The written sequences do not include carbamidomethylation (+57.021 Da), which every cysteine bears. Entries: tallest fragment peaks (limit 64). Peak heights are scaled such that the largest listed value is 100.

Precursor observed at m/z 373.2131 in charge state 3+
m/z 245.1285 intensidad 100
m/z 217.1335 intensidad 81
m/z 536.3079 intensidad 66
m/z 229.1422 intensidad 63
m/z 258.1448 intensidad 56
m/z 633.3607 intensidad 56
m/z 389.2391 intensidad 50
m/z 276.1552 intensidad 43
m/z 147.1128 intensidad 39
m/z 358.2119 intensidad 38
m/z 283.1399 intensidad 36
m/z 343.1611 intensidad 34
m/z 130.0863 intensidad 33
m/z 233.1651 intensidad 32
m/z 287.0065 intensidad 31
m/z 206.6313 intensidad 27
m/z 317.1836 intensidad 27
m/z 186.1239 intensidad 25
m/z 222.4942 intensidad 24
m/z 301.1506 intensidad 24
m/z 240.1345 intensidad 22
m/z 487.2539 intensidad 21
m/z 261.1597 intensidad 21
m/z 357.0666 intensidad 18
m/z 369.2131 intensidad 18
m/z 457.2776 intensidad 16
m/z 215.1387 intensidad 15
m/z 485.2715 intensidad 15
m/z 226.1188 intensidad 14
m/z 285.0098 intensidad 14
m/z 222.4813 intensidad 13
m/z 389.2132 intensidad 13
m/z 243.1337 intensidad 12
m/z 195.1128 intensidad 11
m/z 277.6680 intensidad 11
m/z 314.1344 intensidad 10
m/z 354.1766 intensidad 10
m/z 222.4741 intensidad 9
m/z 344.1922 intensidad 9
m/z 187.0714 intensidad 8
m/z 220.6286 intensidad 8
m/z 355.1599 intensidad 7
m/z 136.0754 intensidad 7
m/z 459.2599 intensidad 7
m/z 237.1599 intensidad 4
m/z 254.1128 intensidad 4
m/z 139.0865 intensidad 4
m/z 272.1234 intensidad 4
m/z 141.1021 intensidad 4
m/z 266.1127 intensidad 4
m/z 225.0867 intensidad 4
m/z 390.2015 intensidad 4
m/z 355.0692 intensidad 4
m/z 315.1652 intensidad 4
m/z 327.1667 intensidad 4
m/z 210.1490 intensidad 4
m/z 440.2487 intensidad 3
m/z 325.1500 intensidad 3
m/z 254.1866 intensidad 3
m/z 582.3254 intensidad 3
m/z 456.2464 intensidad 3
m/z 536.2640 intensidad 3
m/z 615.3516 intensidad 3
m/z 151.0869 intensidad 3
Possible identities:
- GKDAIPFLEK, 0.99
Formula: C52H84N12O15
Mass error: -0.4 ppm
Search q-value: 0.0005
Observed mass: 1116.617 Da
Residues whose order the peaks leave open: G1-K2, A4-I5
Peak labels:
m/z 245.1285 intensidad 100 [unassigned]
m/z 217.1335 intensidad 81 [unassigned]
m/z 536.3079 intensidad 66 [y4]
m/z 229.1422 intensidad 63 [unassigned]
m/z 258.1448 intensidad 56 [y2-H2O]
m/z 633.3607 intensidad 56 [y5]
m/z 389.2391 intensidad 50 [y3]
m/z 276.1552 intensidad 43 [y2]
m/z 147.1128 intensidad 39 [y1]
m/z 358.2119 intensidad 38 [IPF internal]
m/z 283.1399 intensidad 36 [b3-H2O]
m/z 343.1611 intensidad 34 [unassigned]
m/z 130.0863 intensidad 33 [y1-NH3]
m/z 233.1651 intensidad 32 [unassigned]
m/z 287.0065 intensidad 31 [unassigned]
m/z 206.6313 intensidad 27 [unassigned]
m/z 317.1836 intensidad 27 [y5(2+)]
m/z 186.1239 intensidad 25 [b2]
m/z 222.4942 intensidad 24 [unassigned]
m/z 301.1506 intensidad 24 [b3]
m/z 240.1345 intensidad 22 [unassigned]
m/z 487.2539 intensidad 21 [PFLE internal]
m/z 261.1597 intensidad 21 [unassigned]
m/z 357.0666 intensidad 18 [unassigned]
m/z 369.2131 intensidad 18 [unassigned]
m/z 457.2776 intensidad 16 [a5]
m/z 215.1387 intensidad 15 [unassigned]
m/z 485.2715 intensidad 15 [b5]
m/z 226.1188 intensidad 14 [unassigned]
m/z 285.0098 intensidad 14 [unassigned]
m/z 222.4813 intensidad 13 [unassigned]
m/z 389.2132 intensidad 13 [unassigned]
m/z 243.1337 intensidad 12 [unassigned]
m/z 195.1128 intensidad 11 [unassigned]
m/z 277.6680 intensidad 11 [unassigned]
m/z 314.1344 intensidad 10 [unassigned]
m/z 354.1766 intensidad 10 [b4-H2O]
m/z 222.4741 intensidad 9 [unassigned]
m/z 344.1922 intensidad 9 [unassigned]
m/z 187.0714 intensidad 8 [unassigned]
m/z 220.6286 intensidad 8 [unassigned]
m/z 355.1599 intensidad 7 [b4-NH3]
m/z 136.0754 intensidad 7 [unassigned]
m/z 459.2599 intensidad 7 [unassigned]
m/z 237.1599 intensidad 4 [unassigned]
m/z 254.1128 intensidad 4 [unassigned]
m/z 139.0865 intensidad 4 [unassigned]
m/z 272.1234 intensidad 4 [unassigned]
m/z 141.1021 intensidad 4 [unassigned]
m/z 266.1127 intensidad 4 [unassigned]
m/z 225.0867 intensidad 4 [unassigned]
m/z 390.2015 intensidad 4 [FLE internal]
m/z 355.0692 intensidad 4 [unassigned]
m/z 315.1652 intensidad 4 [KDA internal]
m/z 327.1667 intensidad 4 [unassigned]
m/z 210.1490 intensidad 4 [unassigned]
m/z 440.2487 intensidad 3 [unassigned]
m/z 325.1500 intensidad 3 [unassigned]
m/z 254.1866 intensidad 3 [unassigned]
m/z 582.3254 intensidad 3 [b6]
m/z 456.2464 intensidad 3 [unassigned]
m/z 536.2640 intensidad 3 [unassigned]
m/z 615.3516 intensidad 3 [y5-H2O]
m/z 151.0869 intensidad 3 [unassigned]

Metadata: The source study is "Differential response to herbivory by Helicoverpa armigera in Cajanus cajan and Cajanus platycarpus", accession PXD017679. The sample originates from Cajanus cajan. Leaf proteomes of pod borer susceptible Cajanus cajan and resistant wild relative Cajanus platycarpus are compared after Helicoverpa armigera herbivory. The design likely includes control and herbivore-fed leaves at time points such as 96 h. The sample: material: leaf. Peptides were produced with trypsin as the protease. Acquisition instrument: Q Exactive HF.